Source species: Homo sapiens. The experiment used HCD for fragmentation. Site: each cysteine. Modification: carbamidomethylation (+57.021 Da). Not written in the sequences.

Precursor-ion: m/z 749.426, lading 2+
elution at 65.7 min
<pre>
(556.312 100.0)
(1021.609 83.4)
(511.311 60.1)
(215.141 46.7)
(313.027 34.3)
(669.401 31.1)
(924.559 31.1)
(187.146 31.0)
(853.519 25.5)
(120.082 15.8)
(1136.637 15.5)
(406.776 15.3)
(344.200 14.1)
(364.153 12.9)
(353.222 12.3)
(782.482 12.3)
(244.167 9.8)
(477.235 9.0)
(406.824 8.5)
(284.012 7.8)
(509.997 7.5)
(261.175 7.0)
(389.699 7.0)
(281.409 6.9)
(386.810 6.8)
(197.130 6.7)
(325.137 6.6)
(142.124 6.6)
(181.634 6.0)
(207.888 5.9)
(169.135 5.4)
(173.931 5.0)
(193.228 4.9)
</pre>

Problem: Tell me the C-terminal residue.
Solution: The residue is lysine (K).

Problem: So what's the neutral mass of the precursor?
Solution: 1496.837 Da, found by subtracting 1.00728 from the m/z and multiplying the difference by 2.

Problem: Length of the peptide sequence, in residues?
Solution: Length: 15 residues.

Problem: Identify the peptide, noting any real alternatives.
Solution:
1) LTFDPAALLPGASPK - 99%

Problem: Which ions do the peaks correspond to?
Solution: y2 244.167; y6 556.312; y7 669.401; y8 782.482; y9 853.519; y10 924.559; y11 1021.609; y11^2+ 511.311; y12 1136.637; b2 215.141; b4 477.235; b2-H2O 197.130; b3-H2O 344.200; a2 187.146; PAAL internal 353.222; TFD internal 364.153; F immonium 120.082

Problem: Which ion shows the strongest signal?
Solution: Identity of m/z 556.312: y6 - the last 6 residues (PGASPK), charge 1+.

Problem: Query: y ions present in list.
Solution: y2, y6, y7, y8, y9, y10, y11 and y12.

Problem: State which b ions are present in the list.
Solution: b2 and b4.

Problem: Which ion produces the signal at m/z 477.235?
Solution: m/z 477.235 = b4; the first 4 residues (LTFD), charge 1+.